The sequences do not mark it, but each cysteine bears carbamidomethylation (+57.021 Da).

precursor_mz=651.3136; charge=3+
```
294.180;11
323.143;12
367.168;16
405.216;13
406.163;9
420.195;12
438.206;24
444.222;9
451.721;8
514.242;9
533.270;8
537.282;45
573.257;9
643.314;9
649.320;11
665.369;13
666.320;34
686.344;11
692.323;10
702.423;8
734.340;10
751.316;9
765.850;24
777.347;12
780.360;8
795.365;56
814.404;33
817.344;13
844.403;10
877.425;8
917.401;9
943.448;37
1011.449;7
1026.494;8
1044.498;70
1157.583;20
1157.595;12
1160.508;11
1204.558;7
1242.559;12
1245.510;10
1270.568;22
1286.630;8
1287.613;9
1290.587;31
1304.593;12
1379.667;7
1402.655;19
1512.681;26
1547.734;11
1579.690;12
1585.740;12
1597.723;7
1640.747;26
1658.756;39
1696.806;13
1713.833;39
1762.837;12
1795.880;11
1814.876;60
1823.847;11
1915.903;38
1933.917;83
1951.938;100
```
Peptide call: HTQAVEELTEQLEQFK with a sodium ion in place of a proton (+21.982 Da) (unlocalised)
Reliability: 90%
Protein match: Myosin-11 (Myh11, O08638)
Position in protein: 1201-1216
Protein's organism: Mus musculus
Observed mass: 1950.919 Da
Fragment matches: 294.180 = y2 | 367.168 = b3 | 405.216 = y3-NH3 | 420.195 = b4-H2O | 438.206 = b4 | 514.242 = y8-NH3^2 | 537.282 = b5 | 573.257 = y4 | 666.320 = b6 | 686.344 = y5 | 765.850 = b13^2 | 777.347 = b7-H2O | 795.365 = b7 | 814.404 = y6 | 943.448 = y7 | 1026.494 = y8-H2O | 1044.498 = y8 | 1157.583 = y9 | 1286.630 = y10 | 1379.667 = b12 | 1512.681 = b13-H2O | 1640.747 = b14-H2O | 1658.756 = b14 | 1696.806 = y14-NH3 | 1713.833 = y14 | 1814.876 = y15 | 1951.938 = parent

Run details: The sample derives from Mus musculus. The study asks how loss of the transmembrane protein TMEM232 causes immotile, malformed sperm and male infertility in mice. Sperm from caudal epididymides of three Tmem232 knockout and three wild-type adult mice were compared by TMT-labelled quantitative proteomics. Sample conditions: material: sperm from caudal epididymis; time: 8 weeks old; multiplexed genotypes: Tmem232 knockout and wild type. Digestion: trypsin. Measurements were performed with timsTOF Pro as the instrument. These are deconvoluted peaks, so an ion of higher charge, the precursor included, can appear at its 1+ m/z.